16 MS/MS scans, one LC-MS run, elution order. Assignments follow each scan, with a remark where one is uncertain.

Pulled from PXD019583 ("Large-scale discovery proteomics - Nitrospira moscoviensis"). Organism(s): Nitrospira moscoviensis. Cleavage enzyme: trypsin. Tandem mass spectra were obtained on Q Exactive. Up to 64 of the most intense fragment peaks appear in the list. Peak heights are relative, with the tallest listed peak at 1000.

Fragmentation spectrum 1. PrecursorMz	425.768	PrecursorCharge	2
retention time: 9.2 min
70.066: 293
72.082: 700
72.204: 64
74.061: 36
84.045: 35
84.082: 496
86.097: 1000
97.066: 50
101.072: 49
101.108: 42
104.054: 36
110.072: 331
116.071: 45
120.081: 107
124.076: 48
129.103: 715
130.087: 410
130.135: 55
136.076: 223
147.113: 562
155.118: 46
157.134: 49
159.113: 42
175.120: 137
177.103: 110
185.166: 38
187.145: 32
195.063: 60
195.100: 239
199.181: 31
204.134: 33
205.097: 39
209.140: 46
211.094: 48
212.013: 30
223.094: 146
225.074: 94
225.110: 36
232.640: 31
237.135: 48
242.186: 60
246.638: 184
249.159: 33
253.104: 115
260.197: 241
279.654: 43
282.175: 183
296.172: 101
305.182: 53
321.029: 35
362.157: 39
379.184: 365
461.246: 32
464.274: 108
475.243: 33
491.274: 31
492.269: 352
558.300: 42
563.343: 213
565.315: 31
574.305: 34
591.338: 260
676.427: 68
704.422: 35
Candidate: [Formyl]-RGHLVLK 0.75; else other 0.25
Precursor neutral mass: 849.521 Da
Ions assigned:
mz,ion
147.113,y1
260.197,y2
379.184,b3
492.269,b4
246.638,b4²⁺
591.338,b5
296.172,b5²⁺
704.422,b6
129.103,y1-H2O
130.087,y1-NH3
242.186,y2-H2O
362.157,b3-NH3
475.243,b4-NH3
464.274,a4
563.343,a5
676.427,a6
72.082,immonium V
84.082,immonium K-NH3
86.097,immonium L/I
101.108,immonium K
110.072,immonium H

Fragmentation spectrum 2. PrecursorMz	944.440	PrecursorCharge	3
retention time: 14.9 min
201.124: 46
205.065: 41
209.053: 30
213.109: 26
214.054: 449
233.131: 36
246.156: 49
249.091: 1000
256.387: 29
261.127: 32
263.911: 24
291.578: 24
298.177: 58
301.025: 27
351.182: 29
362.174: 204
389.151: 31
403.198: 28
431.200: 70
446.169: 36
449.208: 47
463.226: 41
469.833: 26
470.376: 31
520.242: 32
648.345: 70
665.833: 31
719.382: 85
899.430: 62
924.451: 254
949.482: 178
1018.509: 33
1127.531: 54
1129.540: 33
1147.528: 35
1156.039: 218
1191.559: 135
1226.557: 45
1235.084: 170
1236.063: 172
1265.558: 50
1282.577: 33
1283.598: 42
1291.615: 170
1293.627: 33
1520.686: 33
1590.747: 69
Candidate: TM[Oxidation]ISAGGYADTRPVESNDTEAGKSSNR isolated at M+1 0.90
Theoretical neutral mass: 2829.2835 Da
Explained intensity: 70%
Bond coverage: 12 of 26
Precursor neutral mass: 2830.298 Da (M+1 peak)
Ions assigned:
mz,ion
463.226,y4
648.345,y6
719.382,y7
949.482,y9
1265.558,y12
1590.747,y15
924.451,y17²⁺
1127.531,y21²⁺
1156.039,y22²⁺
1191.559,y23²⁺
1235.084,y24²⁺
1291.615,y25²⁺
249.091,b2
362.174,b3
449.208,b4
520.242,b5
1147.528,y22-NH3²⁺
1226.557,y24-NH3²⁺
298.177,b3-CH4SO
431.200,b4-H2O
201.124,int(IS)
233.131,int(M[Oxidation]I-CO)
261.127,int(M[Oxidation]I)

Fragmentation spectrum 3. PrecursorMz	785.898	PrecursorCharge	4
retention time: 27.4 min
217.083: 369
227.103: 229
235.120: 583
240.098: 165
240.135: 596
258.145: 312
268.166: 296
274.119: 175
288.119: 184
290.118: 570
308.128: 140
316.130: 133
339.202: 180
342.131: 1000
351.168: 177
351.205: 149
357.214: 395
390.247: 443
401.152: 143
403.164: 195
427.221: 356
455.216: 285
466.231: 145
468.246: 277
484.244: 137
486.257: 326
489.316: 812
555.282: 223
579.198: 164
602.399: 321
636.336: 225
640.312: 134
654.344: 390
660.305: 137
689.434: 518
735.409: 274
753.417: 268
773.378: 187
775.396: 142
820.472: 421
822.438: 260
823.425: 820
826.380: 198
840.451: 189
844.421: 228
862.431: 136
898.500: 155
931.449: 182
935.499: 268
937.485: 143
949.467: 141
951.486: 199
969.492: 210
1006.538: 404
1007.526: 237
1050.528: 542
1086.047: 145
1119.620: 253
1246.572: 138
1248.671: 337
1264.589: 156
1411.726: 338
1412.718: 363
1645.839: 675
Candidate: EKVEPAVSEAPEDIPHYELADMSIVSKR isolated at M+1 0.99
Theoretical neutral mass: 3138.5543 Da
Explained intensity: 74%
Bond coverage: 20 of 27
Precursor neutral mass: 3139.563 Da (M+1 peak)
Ions assigned:
mz,ion
390.247,y3
489.316,y4
602.399,y5
689.434,y6
820.472,y7
935.499,y8
1006.538,y9
1119.620,y10
1248.671,y11
1411.726,y12
1645.839,y14
823.425,y14²⁺
937.485,y16²⁺
1050.528,y18²⁺
1086.047,y19²⁺
258.145,b2
357.214,b3
486.257,b4
654.344,b6
753.417,b7
840.451,b8
969.492,b9
240.135,b2-H2O
339.202,b3-H2O
235.120,b4-NH3²⁺
636.336,b6-H2O
735.409,b7-H2O
822.438,b8-H2O
951.486,b9-H2O
217.083,int(SE)
227.103,int(EP)
268.166,int(PAV)
288.119,int(SEA)
342.131,int(PED)
455.216,int(PEDI)
484.244,int(PAVSE)
555.282,int(PAVSEA)
640.312,int(PHYEL)
1412.718,y12 iso1

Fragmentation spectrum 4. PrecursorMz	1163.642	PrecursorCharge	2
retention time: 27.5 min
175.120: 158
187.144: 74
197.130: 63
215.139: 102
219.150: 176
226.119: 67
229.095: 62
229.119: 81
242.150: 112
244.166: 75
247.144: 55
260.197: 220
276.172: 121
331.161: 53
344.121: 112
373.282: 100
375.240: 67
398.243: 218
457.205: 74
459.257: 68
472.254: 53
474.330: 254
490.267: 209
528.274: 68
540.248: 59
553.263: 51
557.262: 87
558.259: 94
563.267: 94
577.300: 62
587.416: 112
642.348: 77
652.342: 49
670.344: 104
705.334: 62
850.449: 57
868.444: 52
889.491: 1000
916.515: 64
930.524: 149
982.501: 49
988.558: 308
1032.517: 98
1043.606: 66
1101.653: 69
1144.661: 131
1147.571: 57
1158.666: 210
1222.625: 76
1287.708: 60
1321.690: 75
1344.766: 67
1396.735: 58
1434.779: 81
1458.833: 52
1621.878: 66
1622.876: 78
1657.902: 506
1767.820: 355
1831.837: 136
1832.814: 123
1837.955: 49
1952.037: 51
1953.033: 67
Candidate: VFKN[Deamidated]SKYNSLTINNDITLLK 0.99
Theoretical neutral mass: 2325.2580 Da
Explained intensity: 33%
Bond coverage: 14 of 19
Precursor neutral mass: 2325.269 Da
Ions assigned:
mz,ion
260.197,y2
373.282,y3
474.330,y4
587.416,y5
930.524,y8
1043.606,y9
1144.661,y10
1344.766,y12
1458.833,y13
1621.878,y14
1952.037,y17
247.144,b2
375.240,b3
490.267,b4
577.300,b5
868.444,b7
982.501,b8
1396.735,b12
472.254,b4-H2O
850.449,b7-H2O
219.150,a2
331.161,int(KN[Deamidated]S)
344.121,int(NND)
457.205,int(INND)
459.257,int(KN[Deamidated]SK)
1622.876,y14 iso1
1953.033,y17 iso1

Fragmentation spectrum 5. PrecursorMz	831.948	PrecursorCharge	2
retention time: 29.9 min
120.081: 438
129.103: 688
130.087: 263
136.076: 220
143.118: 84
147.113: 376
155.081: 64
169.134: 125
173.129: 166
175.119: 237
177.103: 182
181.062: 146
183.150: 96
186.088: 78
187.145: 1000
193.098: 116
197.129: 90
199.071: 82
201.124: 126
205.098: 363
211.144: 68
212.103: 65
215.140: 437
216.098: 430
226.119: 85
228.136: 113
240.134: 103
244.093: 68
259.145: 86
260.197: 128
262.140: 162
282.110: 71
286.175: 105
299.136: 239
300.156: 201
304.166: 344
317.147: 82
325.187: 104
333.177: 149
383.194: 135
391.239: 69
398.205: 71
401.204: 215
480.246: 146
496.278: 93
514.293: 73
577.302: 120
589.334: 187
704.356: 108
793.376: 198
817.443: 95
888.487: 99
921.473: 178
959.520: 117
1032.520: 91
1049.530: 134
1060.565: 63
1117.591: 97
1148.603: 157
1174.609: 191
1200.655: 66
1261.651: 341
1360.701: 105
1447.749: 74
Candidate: TIADLVQKSEGEMLK isolated at M+1 0.99
Theoretical neutral mass: 1660.8706 Da
Explained intensity: 42%
Bond coverage: 11 of 14
Precursor neutral mass: 1661.881 Da (M+1 peak)
Ions assigned:
mz,ion
147.113,y1
260.197,y2
391.239,y3
577.302,y5
793.376,y7
921.473,y8
1049.530,y9
1148.603,y10
1447.749,y13
215.140,b2
286.175,b3
401.204,b4
514.293,b5
129.103,y1-H2O
130.087,y1-NH3
197.129,b2-H2O
383.194,b4-H2O
496.278,b5-H2O
187.145,a2
300.156,int(IAD)

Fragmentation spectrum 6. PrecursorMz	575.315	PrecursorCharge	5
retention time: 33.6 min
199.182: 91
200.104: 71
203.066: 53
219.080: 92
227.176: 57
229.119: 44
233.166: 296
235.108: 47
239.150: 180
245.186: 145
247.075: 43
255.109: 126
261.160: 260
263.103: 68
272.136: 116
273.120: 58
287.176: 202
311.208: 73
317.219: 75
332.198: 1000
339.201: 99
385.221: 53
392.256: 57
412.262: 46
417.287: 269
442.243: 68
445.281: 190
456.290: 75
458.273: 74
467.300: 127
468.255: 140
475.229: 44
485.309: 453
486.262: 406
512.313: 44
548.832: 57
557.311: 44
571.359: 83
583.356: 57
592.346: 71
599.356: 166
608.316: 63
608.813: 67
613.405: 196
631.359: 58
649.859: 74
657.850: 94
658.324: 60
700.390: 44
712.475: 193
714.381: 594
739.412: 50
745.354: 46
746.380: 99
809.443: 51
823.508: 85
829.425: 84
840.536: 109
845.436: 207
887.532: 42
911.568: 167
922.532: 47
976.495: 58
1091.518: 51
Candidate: DRLTIN[Deamidated]MVDRVLFDSGQAQVKPAGLK 0.98
Theoretical neutral mass: 2871.5277 Da
Explained intensity: 58%
Bond coverage: 16 of 25
Precursor neutral mass: 2871.539 Da
Ions assigned:
mz,ion
317.219,y3
485.309,y5
613.405,y6
712.475,y7
840.536,y8
911.568,y9
456.290,y9²⁺
548.832,y11²⁺
592.346,y12²⁺
649.859,y13²⁺
272.136,b2
385.221,b3
486.262,b4
599.356,b5
714.381,b6
608.316,b10²⁺
657.850,b11²⁺
845.436,b14²⁺
823.508,y8-NH3
412.262,y8-NH3²⁺
255.109,b2-NH3
468.255,b4-H2O
458.273,a4
571.359,a5
200.104,int(QA)
203.066,int(DS)
219.080,int(N[Deamidated]M-CO)
229.119,int(IN[Deamidated])
233.166,int(LF-CO)
235.108,int(FD-CO)
247.075,int(N[Deamidated]M)
261.160,int(LF)
263.103,int(FD)
273.120,int(SGQ)
608.813,b10²⁺ iso1

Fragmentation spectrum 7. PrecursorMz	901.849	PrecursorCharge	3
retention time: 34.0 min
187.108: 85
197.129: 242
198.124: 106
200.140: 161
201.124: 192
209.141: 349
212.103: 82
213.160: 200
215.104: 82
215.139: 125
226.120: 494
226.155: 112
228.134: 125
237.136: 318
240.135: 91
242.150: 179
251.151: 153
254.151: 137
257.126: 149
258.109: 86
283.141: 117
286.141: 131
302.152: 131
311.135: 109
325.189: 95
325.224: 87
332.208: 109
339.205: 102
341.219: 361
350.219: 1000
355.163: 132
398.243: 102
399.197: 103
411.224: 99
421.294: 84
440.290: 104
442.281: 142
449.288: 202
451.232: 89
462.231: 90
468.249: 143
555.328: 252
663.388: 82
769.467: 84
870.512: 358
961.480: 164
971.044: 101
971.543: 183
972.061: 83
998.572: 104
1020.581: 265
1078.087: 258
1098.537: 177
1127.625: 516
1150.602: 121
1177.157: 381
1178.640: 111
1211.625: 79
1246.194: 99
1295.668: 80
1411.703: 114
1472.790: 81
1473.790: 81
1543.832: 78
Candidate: VLHVVDVAGLRAPFMVQPVIVGTER isolated at M+1 0.90
Theoretical neutral mass: 2701.5102 Da
Explained intensity: 47%
Bond coverage: 11 of 24
Precursor neutral mass: 2702.525 Da (M+1 peak)
Ions assigned:
mz,ion
462.231,y4
870.512,y8
998.572,y9
1472.790,y13
1543.832,y14
971.044,y18²⁺
1020.581,y19²⁺
1078.087,y20²⁺
1127.625,y21²⁺
1177.157,y22²⁺
213.160,b2
350.219,b3
449.288,b4
663.388,b6
332.208,b3-H2O
421.294,a4
228.134,int(VAG)
242.150,int(AGL)
286.141,int(DVA)
325.189,int(VQP)
341.219,int(VAGL)
451.232,int(HVVD)
971.543,y18²⁺ iso1
1473.790,y13 iso1

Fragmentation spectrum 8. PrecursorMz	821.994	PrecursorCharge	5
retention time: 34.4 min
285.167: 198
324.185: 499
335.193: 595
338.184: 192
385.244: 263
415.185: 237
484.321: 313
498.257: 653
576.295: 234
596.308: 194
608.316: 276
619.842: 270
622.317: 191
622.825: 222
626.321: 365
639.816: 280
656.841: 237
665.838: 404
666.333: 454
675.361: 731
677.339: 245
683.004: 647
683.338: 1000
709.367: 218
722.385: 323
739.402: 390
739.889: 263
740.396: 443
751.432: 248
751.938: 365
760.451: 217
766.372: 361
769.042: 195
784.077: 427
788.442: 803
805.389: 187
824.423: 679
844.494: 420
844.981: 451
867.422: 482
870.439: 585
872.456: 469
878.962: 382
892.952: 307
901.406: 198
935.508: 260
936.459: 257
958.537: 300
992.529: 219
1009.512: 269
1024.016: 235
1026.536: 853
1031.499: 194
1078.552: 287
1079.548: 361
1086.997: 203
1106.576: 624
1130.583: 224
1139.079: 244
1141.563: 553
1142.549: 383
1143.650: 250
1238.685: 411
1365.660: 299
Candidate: AGRQYVIFGNHSLFGHFDWANTGYSHDGVMLQYSTK isolated at M+2 0.90; else AGRQYVIFGNHSLFGHFDWAN[Deamidated]TGYSHDGVMLQYSTK isolated at M+1 0.10
Theoretical neutral mass: 4102.9173 Da
Explained intensity: 54%
Bond coverage: 23 of 35
Precursor neutral mass: 4104.934 Da (M+2 peak)
Ions assigned for the leading candidate:
mz,ion
335.193,y3
498.257,y4
626.321,y5
739.402,y6
870.439,y7
1026.536,y9
1141.563,y10
639.816,y11²⁺
1365.660,y12
683.338,y12²⁺
1086.997,y19²⁺
285.167,b3
576.295,b5
675.361,b6
338.184,b6²⁺
788.442,b7
935.508,b8
992.529,b9
1106.576,b10
622.317,b11²⁺
665.838,b12²⁺
722.385,b13²⁺
824.423,b15²⁺
892.952,b16²⁺
1024.016,b18²⁺
683.004,b18³⁺
608.316,y5-H2O
1009.512,y9-NH3
656.841,b12-H2O²⁺
760.451,a7

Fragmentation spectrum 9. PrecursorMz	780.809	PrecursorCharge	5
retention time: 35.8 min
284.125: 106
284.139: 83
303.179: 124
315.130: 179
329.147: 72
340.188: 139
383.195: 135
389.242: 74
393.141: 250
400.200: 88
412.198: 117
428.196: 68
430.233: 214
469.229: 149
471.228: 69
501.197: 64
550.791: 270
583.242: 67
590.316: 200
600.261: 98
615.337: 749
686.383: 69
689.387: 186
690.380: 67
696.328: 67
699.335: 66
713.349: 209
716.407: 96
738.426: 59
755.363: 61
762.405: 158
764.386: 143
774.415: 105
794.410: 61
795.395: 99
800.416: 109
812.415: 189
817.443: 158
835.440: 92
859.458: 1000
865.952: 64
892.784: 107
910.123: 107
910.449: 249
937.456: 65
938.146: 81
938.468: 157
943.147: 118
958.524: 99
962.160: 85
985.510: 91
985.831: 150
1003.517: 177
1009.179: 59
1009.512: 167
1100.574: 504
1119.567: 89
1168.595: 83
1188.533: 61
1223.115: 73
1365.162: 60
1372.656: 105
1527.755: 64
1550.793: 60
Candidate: DNYVTTHEVEIAHLEEKVHVTPGEVLVPFPELEK isolated at M+2 0.90
Theoretical neutral mass: 3896.9836 Da
Explained intensity: 41%
Bond coverage: 13 of 33
Precursor neutral mass: 3899.009 Da (M+2 peak)
Ions assigned:
mz,ion
389.242,y3
615.337,y5
762.405,y6
859.458,y7
430.233,y7²⁺
958.524,y8
716.407,y19³⁺
393.141,b3
1188.533,b10
1372.656,b12
755.363,b13²⁺
1223.115,b21²⁺
910.123,b24³⁺
943.147,b25³⁺
284.125,int(PGE)
340.188,int(PEL)
383.195,int(PGEV)
469.229,int(PELE)
471.228,int(PFPE)

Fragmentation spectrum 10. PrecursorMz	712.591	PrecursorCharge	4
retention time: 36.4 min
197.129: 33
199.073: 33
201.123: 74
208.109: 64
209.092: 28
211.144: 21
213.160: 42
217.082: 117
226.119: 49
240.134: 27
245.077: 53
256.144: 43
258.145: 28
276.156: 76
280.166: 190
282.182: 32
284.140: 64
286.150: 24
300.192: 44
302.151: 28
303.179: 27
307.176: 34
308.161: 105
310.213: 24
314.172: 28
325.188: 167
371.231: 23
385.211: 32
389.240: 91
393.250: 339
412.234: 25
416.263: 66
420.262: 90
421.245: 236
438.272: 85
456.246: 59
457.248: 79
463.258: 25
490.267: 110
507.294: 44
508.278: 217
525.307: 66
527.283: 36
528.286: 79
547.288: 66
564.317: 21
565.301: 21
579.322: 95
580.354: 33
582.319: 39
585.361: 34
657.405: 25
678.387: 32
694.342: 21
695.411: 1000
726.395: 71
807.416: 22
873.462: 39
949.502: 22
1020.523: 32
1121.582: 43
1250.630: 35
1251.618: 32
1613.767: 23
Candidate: DEPWKMTGSSLPEHETFFFYLQR isolated at M+2 0.90
Theoretical neutral mass: 2844.3218 Da
Explained intensity: 13%
Bond coverage: 11 of 22
Precursor neutral mass: 2846.335 Da (M+2 peak)
Ions assigned:
mz,ion
303.179,y2
416.263,y3
579.322,y4
726.395,y5
873.462,y6
1020.523,y7
1121.582,y8
1250.630,y9
694.342,y10²⁺
1613.767,y12
245.077,b2
286.150,y2-NH3
217.082,a2

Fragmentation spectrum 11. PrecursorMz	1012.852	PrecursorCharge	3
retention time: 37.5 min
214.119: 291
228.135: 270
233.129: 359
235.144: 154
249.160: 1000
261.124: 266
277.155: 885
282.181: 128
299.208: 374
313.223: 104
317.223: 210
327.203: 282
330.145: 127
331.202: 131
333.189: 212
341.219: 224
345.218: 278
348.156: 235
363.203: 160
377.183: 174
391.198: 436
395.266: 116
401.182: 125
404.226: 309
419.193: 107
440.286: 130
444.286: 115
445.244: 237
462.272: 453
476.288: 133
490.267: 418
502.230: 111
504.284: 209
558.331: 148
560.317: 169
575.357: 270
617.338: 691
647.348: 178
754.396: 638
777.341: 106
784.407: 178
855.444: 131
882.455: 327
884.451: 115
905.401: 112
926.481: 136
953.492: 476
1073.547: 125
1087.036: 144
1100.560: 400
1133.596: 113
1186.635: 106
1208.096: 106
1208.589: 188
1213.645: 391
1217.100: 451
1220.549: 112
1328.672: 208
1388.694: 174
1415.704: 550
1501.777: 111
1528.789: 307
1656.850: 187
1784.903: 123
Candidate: IYVGGLPYSATEQQLSDLFAQHGGVASAR isolated at M+1 0.99
Theoretical neutral mass: 3034.5148 Da
Explained intensity: 67%
Bond coverage: 18 of 28
Precursor neutral mass: 3035.534 Da (M+1 peak)
Ions assigned:
mz,ion
333.189,y3
404.226,y4
560.317,y6
617.338,y7
754.396,y8
882.455,y9
953.492,y10
1100.560,y11
1213.645,y12
1328.672,y13
1415.704,y14
1528.789,y15
1656.850,y16
1784.903,y17
1087.036,y21²⁺
1217.100,y23²⁺
277.155,b2
490.267,b5
884.451,y17-NH3²⁺
1208.096,y23-H2O²⁺
1208.589,y23-NH3²⁺
249.160,a2
462.272,a5
214.119,int(VGG)
228.135,int(GGL)
233.129,int(PY-CO)
261.124,int(PY)
327.203,int(VGGL)
330.145,int(PYS-H2O)
348.156,int(PYS)
377.183,int(YVGG)
419.193,int(PYSA)

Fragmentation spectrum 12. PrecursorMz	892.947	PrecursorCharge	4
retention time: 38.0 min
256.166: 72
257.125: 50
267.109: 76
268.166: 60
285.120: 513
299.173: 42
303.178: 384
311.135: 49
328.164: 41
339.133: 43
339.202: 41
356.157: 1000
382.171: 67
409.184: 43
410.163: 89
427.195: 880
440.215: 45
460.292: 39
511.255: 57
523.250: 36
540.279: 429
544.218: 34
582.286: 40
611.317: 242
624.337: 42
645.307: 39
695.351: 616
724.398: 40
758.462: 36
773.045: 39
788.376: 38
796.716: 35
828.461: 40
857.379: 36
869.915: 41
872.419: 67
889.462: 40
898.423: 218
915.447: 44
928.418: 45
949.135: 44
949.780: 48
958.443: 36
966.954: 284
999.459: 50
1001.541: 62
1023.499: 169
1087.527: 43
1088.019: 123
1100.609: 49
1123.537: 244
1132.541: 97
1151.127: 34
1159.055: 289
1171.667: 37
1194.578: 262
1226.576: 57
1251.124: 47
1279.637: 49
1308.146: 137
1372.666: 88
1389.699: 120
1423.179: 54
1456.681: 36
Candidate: [Formyl]-AANAALALTEGGLAAAEIHGYADTRPVMANTTDAGR 0.90
Theoretical neutral mass: 3567.7376 Da
Explained intensity: 86%
Bond coverage: 22 of 35
Precursor neutral mass: 3567.759 Da
Ions assigned:
mz,ion
303.178,y3
1132.541,y11
1389.699,y13
695.351,y13²⁺
788.376,y15²⁺
869.915,y16²⁺
898.423,y17²⁺
966.954,y18²⁺
1023.499,y19²⁺
1088.019,y20²⁺
1123.537,y21²⁺
1159.055,y22²⁺
773.045,y22³⁺
1194.578,y23²⁺
796.716,y23³⁺
1251.124,y24²⁺
1279.637,y25²⁺
1308.146,y26²⁺
872.419,y26³⁺
1372.666,y27²⁺
915.447,y27³⁺
1423.179,y28²⁺
949.135,y28³⁺
285.120,b3
356.157,b4
427.195,b5
540.279,b6
611.317,b7
724.398,b8
958.443,y18-NH3²⁺
267.109,b3-H2O
339.133,b4-NH3
409.184,b5-H2O
410.163,b5-NH3
523.250,b6-NH3
257.125,a3
328.164,a4
256.166,int(AAL)
299.173,int(GGLA)

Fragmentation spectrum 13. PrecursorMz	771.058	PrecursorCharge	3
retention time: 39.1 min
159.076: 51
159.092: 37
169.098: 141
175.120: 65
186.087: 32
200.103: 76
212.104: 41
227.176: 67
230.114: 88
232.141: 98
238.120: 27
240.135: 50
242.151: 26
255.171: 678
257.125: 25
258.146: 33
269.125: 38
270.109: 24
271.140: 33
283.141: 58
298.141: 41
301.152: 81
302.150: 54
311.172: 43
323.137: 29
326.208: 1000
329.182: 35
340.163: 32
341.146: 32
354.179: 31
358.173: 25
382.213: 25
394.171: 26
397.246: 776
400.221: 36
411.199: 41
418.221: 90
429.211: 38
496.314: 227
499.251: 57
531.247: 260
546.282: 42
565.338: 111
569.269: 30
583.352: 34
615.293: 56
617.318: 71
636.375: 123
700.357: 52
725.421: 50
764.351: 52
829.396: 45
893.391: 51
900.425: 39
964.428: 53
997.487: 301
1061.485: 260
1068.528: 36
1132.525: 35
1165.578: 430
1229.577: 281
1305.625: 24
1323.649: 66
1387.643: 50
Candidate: [Formyl]-IIAAVSAAAQGTPAPAEM[Oxidation]AQWGR 0.90
Theoretical neutral mass: 2310.1427 Da
Explained intensity: 91%
Bond coverage: 19 of 22
Precursor neutral mass: 2310.152 Da
Ions assigned:
mz,ion
175.120,y1
232.141,y2
418.221,y3
546.282,y4
617.318,y5
764.351,y6
893.391,y7
964.428,y8
1061.485,y9
531.247,y9²⁺
1132.525,y10
1229.577,y11
615.293,y11²⁺
1387.643,y13
829.396,y16²⁺
255.171,b2
326.208,b3
397.246,b4
496.314,b5
583.352,b6
725.421,b8
700.357,y6-CH4SO
997.487,y9-CH4SO
499.251,y9-CH4SO²⁺
1068.528,y10-CH4SO
1165.578,y11-CH4SO
1323.649,y13-CH4SO
565.338,b6-H2O
636.375,b7-H2O
227.176,a2
159.076,int(SA)
169.098,int(PA)
186.087,int(QG)
200.103,int(AQ)
212.104,int(SAA-H2O)
230.114,int(SAA)
240.135,int(APA)
242.151,int(AAV)
257.125,int(AQG)
258.146,int(AVS)
271.140,int(AAQ)
298.141,int(PAE)
301.152,int(SAAA)
329.182,int(AAVS)
358.173,int(AQGT)
159.092,immonium W

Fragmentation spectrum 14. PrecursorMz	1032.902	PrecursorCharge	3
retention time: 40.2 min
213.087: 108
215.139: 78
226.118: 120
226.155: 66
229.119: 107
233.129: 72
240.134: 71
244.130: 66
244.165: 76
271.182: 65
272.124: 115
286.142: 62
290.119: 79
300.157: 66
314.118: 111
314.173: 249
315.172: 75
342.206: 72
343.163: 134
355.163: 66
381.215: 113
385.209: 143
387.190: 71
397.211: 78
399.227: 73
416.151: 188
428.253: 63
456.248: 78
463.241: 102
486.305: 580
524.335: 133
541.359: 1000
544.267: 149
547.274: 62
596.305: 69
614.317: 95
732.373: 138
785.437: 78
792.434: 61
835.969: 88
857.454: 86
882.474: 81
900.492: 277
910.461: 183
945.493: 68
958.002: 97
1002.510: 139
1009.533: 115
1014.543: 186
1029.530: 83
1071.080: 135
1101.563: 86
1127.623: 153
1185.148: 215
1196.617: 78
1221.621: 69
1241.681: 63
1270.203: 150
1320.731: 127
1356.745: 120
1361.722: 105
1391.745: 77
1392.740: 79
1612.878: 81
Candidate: AIEAATGIDLIIDETPEAVIISGFDPLRR isolated at M+1 0.99
Theoretical neutral mass: 3094.6550 Da
Explained intensity: 55%
Bond coverage: 14 of 28
Precursor neutral mass: 3095.684 Da (M+1 peak)
Ions assigned:
mz,ion
541.359,y4
271.182,y4²⁺
785.437,y14²⁺
835.969,y15²⁺
900.492,y16²⁺
958.002,y17²⁺
1014.543,y18²⁺
1071.080,y19²⁺
1127.623,y20²⁺
1185.148,y21²⁺
1241.681,y22²⁺
1270.203,y23²⁺
1320.731,y24²⁺
1391.745,y26²⁺
314.173,b3
385.209,b4
456.248,b5
614.317,b7
524.335,y4-NH3
596.305,b7-H2O
428.253,a5
213.087,int(DP)
226.118,int(AAT-H2O)
229.119,int(ID)
244.130,int(AAT)
272.124,int(EAA)
286.142,int(GID)
300.157,int(EAV)
342.206,int(IDL)
387.190,int(TGID)
397.211,int(PEAV)
399.227,int(GIDL)

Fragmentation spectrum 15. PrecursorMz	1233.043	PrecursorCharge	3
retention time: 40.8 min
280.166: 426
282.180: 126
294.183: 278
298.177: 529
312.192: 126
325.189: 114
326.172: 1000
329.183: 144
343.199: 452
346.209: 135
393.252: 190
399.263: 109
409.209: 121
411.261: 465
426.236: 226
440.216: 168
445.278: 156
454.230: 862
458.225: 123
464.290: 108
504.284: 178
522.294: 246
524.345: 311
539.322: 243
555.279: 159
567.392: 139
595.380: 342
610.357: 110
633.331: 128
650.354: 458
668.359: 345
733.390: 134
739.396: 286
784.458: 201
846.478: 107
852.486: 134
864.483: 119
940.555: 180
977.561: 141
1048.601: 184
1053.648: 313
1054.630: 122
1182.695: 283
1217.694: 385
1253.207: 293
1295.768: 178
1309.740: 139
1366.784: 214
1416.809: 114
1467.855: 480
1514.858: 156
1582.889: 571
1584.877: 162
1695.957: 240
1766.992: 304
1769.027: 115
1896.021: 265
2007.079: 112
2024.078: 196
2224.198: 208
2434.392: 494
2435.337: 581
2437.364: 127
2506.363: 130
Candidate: LTPIDQPVTLLAPISLQEAIDTAIELRPEIVQAK isolated at M+1 0.98
Theoretical neutral mass: 3695.0761 Da
Explained intensity: 77%
Bond coverage: 21 of 33
Precursor neutral mass: 3696.107 Da (M+1 peak)
Ions assigned:
mz,ion
346.209,y3
445.278,y4
784.458,y7
940.555,y8
1053.648,y9
1182.695,y10
1295.768,y11
1366.784,y12
1467.855,y13
1582.889,y14
1695.957,y15
1766.992,y16
1896.021,y17
2024.078,y18
2224.198,y20
2434.392,y22
1217.694,y22²⁺
1253.207,y23²⁺
1309.740,y24²⁺
1416.809,y26²⁺
1514.858,y28²⁺
312.192,b3
668.359,b6
864.483,b8
329.183,y3-NH3
2007.079,y18-NH3
294.183,b3-H2O
522.294,b5-H2O
650.354,b6-H2O
846.478,b8-H2O
280.166,int(PVT-H2O)
282.180,int(LAP)
298.177,int(PVT)
325.189,int(QPV)
326.172,int(PID)
399.263,int(TLLA)
411.261,int(PVTL)
426.236,int(QPVT)
440.216,int(DQPV)
454.230,int(PIDQ)
458.225,int(SLQE)
524.345,int(PVTLL)
539.322,int(PISLQ)
595.380,int(PVTLLA)

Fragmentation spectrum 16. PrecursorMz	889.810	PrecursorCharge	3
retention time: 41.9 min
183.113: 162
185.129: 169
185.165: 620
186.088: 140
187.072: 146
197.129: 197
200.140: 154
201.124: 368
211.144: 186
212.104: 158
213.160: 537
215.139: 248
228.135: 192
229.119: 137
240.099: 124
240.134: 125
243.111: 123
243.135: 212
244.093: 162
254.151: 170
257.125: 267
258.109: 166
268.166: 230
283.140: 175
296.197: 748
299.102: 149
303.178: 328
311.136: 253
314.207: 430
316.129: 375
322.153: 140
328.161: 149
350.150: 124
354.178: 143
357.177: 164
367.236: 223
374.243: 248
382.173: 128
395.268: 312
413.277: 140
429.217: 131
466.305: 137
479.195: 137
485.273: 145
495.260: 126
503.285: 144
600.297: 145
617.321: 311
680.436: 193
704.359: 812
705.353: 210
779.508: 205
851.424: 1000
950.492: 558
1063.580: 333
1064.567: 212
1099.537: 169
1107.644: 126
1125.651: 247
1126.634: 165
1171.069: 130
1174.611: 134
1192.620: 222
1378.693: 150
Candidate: VLTVLATVEQAYWELVFSNENLK isolated at M+1 0.98
Theoretical neutral mass: 2665.4003 Da
Explained intensity: 72%
Bond coverage: 13 of 22
Precursor neutral mass: 2666.408 Da (M+1 peak)
Ions assigned:
mz,ion
374.243,y3
503.285,y4
617.321,y5
704.359,y6
851.424,y7
950.492,y8
1063.580,y9
1192.620,y10
1378.693,y11
213.160,b2
314.207,b3
413.277,b4
1125.651,b11
485.273,y4-H2O
243.135,y4-H2O²⁺
600.297,y5-NH3
1174.611,y10-H2O
296.197,b3-H2O
395.268,b4-H2O
680.436,b7-H2O
779.508,b8-H2O
1107.644,b11-H2O
185.165,a2
183.113,int(TV-H2O)
185.129,int(LA)
197.129,int(LT-H2O)
200.140,int(NL-CO)
201.124,int(TV)
215.139,int(LT)
228.135,int(NL)
229.119,int(VE)
240.099,int(EQ-H2O)
244.093,int(NE)
258.109,int(EQ)
316.129,int(WE)
322.153,int(YW-CO)
350.150,int(YW)
357.177,int(VEQ)
479.195,int(YWE)